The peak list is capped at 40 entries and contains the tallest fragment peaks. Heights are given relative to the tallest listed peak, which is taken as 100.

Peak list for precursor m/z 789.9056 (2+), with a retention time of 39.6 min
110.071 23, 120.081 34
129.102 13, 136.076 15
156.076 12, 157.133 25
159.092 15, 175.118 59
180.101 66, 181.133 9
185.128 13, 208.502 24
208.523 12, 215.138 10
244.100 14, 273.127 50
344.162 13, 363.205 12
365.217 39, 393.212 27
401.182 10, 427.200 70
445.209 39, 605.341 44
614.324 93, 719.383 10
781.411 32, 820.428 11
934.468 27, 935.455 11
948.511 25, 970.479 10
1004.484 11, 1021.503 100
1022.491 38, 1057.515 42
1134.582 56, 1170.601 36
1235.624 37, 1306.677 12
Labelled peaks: 175.118 y1, 605.341 y5, 719.383 y6, 820.428 y7, 934.468 y8, 1021.503 y9, 1134.582 y10, 1235.624 y11, 1306.677 y12, 273.127 b2, 344.162 b3, 445.209 b4, 1004.484 y9-NH3, 427.200 b4-H2O, 215.138 internal TL, 120.081 F immonium
Top hit: [+27.9949]-LMATLSNTNPSFVR
Certainty: highly likely, 90%
Other contenders: none in contention
Calculated mass: 1577.7872 Da; Explained intensity: 49%; Bonds covered: 9 of 13; Protein: Myosin-14 (MYH14, Q7Z406); Residues: 681-694; Species: Homo sapiens; Precursor neutral mass: 1577.797 Da; Residues the ladder does not order: L1-M2, P10-V13

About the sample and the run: The origin of the sample is Homo sapiens. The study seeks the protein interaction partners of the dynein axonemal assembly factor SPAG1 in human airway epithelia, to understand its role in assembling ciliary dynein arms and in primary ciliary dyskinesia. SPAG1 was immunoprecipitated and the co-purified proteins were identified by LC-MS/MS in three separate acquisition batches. Proteins were proteolysed with trypsin. Instrument = Q Exactive HF; fragmentation = HCD.